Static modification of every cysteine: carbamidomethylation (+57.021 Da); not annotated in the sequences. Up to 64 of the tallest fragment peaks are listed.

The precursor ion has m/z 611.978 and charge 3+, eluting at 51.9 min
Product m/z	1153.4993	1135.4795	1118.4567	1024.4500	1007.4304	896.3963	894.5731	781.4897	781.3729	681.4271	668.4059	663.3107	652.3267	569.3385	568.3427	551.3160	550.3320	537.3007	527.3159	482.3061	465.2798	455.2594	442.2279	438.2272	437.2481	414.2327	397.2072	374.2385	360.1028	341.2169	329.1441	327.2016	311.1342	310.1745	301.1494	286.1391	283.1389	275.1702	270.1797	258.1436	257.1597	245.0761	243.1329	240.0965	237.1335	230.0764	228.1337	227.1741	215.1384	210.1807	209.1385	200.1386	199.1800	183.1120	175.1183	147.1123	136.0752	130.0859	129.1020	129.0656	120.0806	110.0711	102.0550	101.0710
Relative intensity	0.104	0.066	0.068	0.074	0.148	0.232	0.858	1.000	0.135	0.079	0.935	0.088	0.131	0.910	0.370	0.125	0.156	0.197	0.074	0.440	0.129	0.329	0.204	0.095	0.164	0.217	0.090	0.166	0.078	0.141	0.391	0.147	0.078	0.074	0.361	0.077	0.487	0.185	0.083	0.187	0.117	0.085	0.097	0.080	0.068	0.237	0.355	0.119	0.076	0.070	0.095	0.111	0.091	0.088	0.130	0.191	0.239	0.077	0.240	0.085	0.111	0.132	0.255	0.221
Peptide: QVVQILEQDEDYVQK, probability 99%
Chemical formula: C80H128N20O29 | Theoretical neutral mass: 1832.9156 Da | Backbone bonds with an ion: 13 of 14 | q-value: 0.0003 | Source protein: Nucleobindin-2-like (LOC116300255, A0A6P8IEY0) | Precursor neutral mass: 1832.912 Da | Stretches of unproven order: Q1-V2
Assigned peaks: a1 101.07, imm(E) 102.06, y1-H2O 129.10, y1-NH3 130.09, imm(Y) 136.08, y1 147.11, a2 200.14, b2 228.13, y2-H2O 257.16, y2-NH3 258.14, y2 275.17, b3-NH3 310.17, b3 327.20, int VQI 341.22, int DED 360.10, y3 374.24, b4-H2O 437.25, b4 455.26, y4 537.30, b5-H2O 550.33, b5-NH3 551.32, b5 568.34, y5 652.33, b6 681.43, y6 781.37, y7 896.40, y8-NH3 1007.43, y8 1024.45, y9-H2O 1135.48, y9 1153.50

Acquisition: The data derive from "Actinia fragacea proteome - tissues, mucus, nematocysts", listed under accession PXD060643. Biological source: Actinia fragacea. Sample details: extract: SDT buffer protein extract, trypsin digest. enzyme=trypsin. Fragmentation: HCD; instrument: Q Exactive HF.